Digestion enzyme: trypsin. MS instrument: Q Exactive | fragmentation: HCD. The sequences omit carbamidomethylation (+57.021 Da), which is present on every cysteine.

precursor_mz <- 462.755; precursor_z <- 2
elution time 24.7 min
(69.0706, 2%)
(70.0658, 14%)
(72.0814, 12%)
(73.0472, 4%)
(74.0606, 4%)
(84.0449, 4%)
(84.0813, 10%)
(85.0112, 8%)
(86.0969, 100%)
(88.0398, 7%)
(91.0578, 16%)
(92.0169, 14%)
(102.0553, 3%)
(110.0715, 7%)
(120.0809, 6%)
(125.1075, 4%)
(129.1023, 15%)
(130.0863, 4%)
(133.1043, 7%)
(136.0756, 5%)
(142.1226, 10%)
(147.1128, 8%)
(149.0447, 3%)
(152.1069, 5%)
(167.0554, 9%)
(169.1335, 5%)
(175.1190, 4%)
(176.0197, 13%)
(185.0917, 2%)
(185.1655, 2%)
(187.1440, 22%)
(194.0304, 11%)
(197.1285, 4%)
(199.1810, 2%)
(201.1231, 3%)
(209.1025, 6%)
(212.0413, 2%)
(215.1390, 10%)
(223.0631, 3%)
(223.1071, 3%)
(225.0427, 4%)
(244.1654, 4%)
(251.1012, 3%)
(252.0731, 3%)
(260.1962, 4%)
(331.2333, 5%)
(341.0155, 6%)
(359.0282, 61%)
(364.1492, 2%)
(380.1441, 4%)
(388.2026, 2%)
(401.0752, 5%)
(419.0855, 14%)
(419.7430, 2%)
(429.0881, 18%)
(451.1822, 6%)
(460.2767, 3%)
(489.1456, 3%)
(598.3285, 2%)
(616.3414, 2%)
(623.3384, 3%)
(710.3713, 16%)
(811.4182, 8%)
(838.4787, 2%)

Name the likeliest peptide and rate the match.
- LTSYEALK - firm, 99%

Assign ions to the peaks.
147.1128 y1 | 260.1962 y2 | 331.2333 y3 | 460.2767 y4 | 623.3384 y5 | 710.3713 y6 | 811.4182 y7 | 215.1390 b2 | 129.1023 y1-H2O | 130.0863 y1-NH3 | 197.1285 b2-H2O | 187.1440 a2 | 364.1492 internal-YEA | 380.1441 internal-SYE | 451.1822 internal-SYEA | 74.0606 imm(T) | 84.0449 imm(E-H2O) | 84.0813 imm(K-NH3) | 86.0969 imm(L/I) | 102.0553 imm(E) | 136.0756 imm(Y)